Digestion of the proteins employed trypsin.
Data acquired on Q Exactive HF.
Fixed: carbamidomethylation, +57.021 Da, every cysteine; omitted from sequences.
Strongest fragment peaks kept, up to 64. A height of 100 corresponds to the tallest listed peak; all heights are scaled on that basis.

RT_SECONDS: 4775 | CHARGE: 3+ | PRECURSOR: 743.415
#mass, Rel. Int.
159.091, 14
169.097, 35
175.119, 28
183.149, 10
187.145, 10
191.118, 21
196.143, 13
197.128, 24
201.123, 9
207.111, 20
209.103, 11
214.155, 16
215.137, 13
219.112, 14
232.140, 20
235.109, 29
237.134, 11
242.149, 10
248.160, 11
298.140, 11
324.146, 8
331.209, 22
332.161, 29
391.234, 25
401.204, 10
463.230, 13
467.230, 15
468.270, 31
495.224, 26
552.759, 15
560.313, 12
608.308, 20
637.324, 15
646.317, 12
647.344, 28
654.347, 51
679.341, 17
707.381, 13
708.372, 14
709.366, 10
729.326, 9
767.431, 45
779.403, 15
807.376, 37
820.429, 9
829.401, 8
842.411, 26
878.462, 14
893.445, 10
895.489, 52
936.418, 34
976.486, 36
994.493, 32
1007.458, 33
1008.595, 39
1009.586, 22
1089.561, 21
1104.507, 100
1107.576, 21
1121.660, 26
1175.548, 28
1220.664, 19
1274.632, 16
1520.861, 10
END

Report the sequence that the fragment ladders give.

Precursor neutral mass is 2227.223 Da (m/z 743.415, charge state 3+).

y ions: C-terminus first, starting mass water plus a proton (19.018):
y1 175.119: +156.101 = R
y2 232.140: +57.021 = G
y3 331.209: +99.069 = V
y4 468.270: +137.061 = H
y5 654.347: +186.077 = W
y6 767.431: +113.084 = L/I
y7 895.489: +128.058 = Q
y9 1121.660: +226.171 = tentatively L/I + L/I
y? 1520.861: +399.201 = a stretch of undetermined residues
What is left from the last y ion to MH+: 707.37 = a stretch of undetermined residues

b series, reading in from the N-terminus, initial value a proton (1.007):
b2 215.137: +214.130 = a gap that may be L/I + T (this step gives no order)
b? 401.204: +186.067 = a gap that may be W, or A + D, or E + G (this step gives no order)
b? 637.324: +236.120 = a gap that may be H + V (this step gives no order)
b? 708.372: +71.048 = A
b? 779.403: +71.031 = A
b? 893.445: +114.042 = tentatively N, or G + G
b? 994.493: +101.048 = T
b? 1107.576: +113.083 = L/I
b? 1220.664: +113.088 = L/I

b 1220.664 plus y 895.489 differs from the neutral mass plus two protons by 113.08 = L/I

Combined: [214.130][186.067][236.120]AA[114.042]TLLLQLWHVGR. These steps give only the mass of each gap. Each L may be isoleucine.

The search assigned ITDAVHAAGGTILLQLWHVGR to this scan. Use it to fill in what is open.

- IT: calculated 214.132, observed 214.130
- DA: calculated 186.064, observed 186.067
- VH: calculated 236.127, observed 236.120
- GG: calculated 114.043, observed 114.042
Whole peptide: calculated 2227.223 Da, measured 2227.223.

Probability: 0.99
Interpreted peaks: 159.091 is imm(W); 175.119 is y_1; 187.145 is a_2; 197.128 is b_2-H2O; 209.103 is HA internal; 214.155 is LQ-CO internal; 215.137 is b_2; 232.140 is y_2; 237.134 is VH internal; 242.149 is LQ internal; 324.146 is WH internal; 331.209 is y_3; 401.204 is b_4; 468.270 is y_4; 637.324 is b_6; 654.347 is y_5; 708.372 is b_7; 767.431 is y_6; 779.403 is b_8; 878.462 is y_7-NH3; 893.445 is b_10; 895.489 is y_7; 976.486 is b_11-H2O; 994.493 is b_11; 1089.561 is b_12-H2O; 1107.576 is b_12; 1121.660 is y_9; 1220.664 is b_13; 1520.861 is y_14
Likely co-fragmented peptide: YALPAYYIVAPAECSSNLAR (3+), giving 235.109 is b_2; 560.313 is y_5; 647.344 is y_6; 679.341 is b_6; 807.376 is y_7; 842.411 is b_7; 936.418 is y_8; 1007.458 is y_9; 1104.507 is y_10; 1175.548 is y_11